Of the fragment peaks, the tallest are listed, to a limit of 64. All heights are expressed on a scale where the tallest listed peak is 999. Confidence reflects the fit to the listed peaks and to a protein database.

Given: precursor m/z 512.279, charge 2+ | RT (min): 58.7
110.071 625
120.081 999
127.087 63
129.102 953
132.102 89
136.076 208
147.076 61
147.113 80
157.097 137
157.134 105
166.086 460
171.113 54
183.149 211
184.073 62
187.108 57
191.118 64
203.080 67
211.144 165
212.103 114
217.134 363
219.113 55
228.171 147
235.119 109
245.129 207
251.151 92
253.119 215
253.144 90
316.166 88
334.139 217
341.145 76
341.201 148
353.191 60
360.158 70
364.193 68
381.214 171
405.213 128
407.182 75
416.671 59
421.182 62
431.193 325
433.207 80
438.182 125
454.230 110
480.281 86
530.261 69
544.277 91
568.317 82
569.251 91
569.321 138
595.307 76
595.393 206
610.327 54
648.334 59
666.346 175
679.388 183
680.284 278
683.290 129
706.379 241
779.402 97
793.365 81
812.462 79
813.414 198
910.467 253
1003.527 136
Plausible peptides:
#1 IPFADVKSF 0.99
Modifications: none
Molecular formula: C50H74N10O13
Matched intensity: 37%
Protein match: Proto-oncogene tyrosine-protein kinase ROS (ROS1, P08922)
Residues: 494-502
Protein's organism: Homo sapiens
Peak labels:
110.071 625 ?
120.081 999 F immonium
127.087 63 ?
129.102 953 ?
132.102 89 ?
136.076 208 ?
147.076 61 ?
147.113 80 ?
157.097 137 ?
157.134 105 ?
166.086 460 y1
171.113 54 ?
183.149 211 a2
184.073 62 ?
187.108 57 ?
191.118 64 ?
203.080 67 ?
211.144 165 b2
212.103 114 ?
217.134 363 ?
219.113 55 ?
228.171 147 ?
235.119 109 ?
245.129 207 ?
251.151 92 ?
253.119 215 y2
253.144 90 ?
316.166 88 int(PFA)
334.139 217 int(FAD)
341.145 76 ?
341.201 148 ?
353.191 60 ?
360.158 70 ?
364.193 68 ?
381.214 171 y3
405.213 128 ?
407.182 75 ?
416.671 59 ?
421.182 62 ?
431.193 325 int(PFAD)
433.207 80 int(FADV)
438.182 125 ?
454.230 110 ?
480.281 86 y4
530.261 69 int(PFADV)
544.277 91 b5
568.317 82 ?
569.251 91 ?
569.321 138 ?
595.307 76 y5
595.393 206 ?
610.327 54 ?
648.334 59 y6-H2O
666.346 175 y6
679.388 183 ?
680.284 278 ?
683.290 129 ?
706.379 241 ?
779.402 97 ?
793.365 81 ?
812.462 79 ?
813.414 198 y7
910.467 253 y8
1003.527 136 ?

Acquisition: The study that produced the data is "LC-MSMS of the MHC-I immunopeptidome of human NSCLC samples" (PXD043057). Source species: Homo sapiens. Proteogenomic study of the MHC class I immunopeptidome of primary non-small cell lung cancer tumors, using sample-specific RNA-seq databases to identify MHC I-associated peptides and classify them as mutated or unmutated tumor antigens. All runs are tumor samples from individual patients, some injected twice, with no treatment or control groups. Experimental condition: material: lung tumor tissue; clinical group: non-small cell lung carcinoma; extract: MHC class I immunoprecipitation (W6/32), eluted peptides. The analysis was done without digesting the sample with a protease. The spectra were recorded on orbitrap.